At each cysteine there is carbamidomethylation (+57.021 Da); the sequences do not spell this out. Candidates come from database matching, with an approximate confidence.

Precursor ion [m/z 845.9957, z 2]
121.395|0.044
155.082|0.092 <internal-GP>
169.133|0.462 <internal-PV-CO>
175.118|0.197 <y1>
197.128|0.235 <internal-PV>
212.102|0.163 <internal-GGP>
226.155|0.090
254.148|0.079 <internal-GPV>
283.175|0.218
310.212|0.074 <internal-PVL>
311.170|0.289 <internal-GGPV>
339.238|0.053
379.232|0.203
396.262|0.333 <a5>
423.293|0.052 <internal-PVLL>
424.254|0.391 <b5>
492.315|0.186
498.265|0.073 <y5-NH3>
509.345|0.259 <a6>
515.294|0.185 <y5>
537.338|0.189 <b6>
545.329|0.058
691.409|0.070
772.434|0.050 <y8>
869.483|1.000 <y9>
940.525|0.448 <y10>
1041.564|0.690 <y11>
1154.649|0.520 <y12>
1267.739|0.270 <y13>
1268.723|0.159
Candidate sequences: {"LGGPVLLTAPGSLPGSVR": "90%"}
Molecular formula: C76H131N21O22 | Monoisotopic mass: 1689.9778 Da | Precursor mass error: -0.5 ppm | Intensity explained: 85% | Order not shown by the fragments: L1-V5, G11-L13, P14-V17

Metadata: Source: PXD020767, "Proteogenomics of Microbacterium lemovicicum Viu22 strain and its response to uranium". Organism(s): Microbacterium sp. LEw-1055. Sample details: strain: Viu22. Protein digestion was performed with trypsin. Recorded on Q Exactive HF.